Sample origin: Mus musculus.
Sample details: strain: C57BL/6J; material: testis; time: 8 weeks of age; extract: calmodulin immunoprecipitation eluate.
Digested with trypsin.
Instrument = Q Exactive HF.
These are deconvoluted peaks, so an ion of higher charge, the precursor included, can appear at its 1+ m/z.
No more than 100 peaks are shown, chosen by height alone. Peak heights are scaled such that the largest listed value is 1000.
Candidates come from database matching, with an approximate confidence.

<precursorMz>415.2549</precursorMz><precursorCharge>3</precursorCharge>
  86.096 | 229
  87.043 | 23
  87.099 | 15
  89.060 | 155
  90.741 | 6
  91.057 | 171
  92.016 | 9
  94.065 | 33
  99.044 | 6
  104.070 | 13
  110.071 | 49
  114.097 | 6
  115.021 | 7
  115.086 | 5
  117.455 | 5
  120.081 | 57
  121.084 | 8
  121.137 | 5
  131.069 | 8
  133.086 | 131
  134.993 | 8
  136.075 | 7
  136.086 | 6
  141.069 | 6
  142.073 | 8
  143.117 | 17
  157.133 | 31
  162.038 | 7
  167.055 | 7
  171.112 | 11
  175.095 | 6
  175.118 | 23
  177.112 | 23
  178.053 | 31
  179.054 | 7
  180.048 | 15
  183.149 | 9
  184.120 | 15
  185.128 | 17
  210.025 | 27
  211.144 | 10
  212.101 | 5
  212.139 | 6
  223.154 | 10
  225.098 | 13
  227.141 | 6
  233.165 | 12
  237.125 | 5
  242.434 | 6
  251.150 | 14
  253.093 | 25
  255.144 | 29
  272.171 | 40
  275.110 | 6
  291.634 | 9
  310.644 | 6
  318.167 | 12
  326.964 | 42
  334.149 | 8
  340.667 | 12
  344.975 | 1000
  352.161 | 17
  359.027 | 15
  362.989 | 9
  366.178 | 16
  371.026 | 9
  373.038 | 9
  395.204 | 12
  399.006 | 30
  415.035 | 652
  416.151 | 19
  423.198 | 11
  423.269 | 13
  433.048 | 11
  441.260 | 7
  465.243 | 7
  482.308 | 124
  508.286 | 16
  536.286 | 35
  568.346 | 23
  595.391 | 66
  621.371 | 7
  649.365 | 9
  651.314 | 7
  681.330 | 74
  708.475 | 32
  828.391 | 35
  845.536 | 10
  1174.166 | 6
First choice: IAVDHLLPIPR
How sure: firm
Chemical formula: C58H98N16O14
Theoretical neutral mass: 1242.7448 Da
Error: -1.6 ppm
Matched intensity: 21%
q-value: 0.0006
Organism: Mus musculus
Order not fixed by the main ion series: I1-A2, V3-D4, P8-I9
What each peak is: 86.096 = imm(L/I), 482.308 = y4+, 595.391 = y5+, 110.071 = imm(H), 272.171 = y2+, 536.286 = b5+, 708.475 = y6+, 157.133 = a2+, 255.144 = y2-NH3+, 175.118 = y1+, 352.161 = int(VDH), 185.128 = b2+, 366.178 = int(DHL), 508.286 = a5+, 87.099 = imm(L/I) isotope, 423.269 = y7++, 423.198 = int(AVDH), 845.536 = y7+, 649.365 = b6+, 621.371 = a6+, 465.243 = int(VDHL)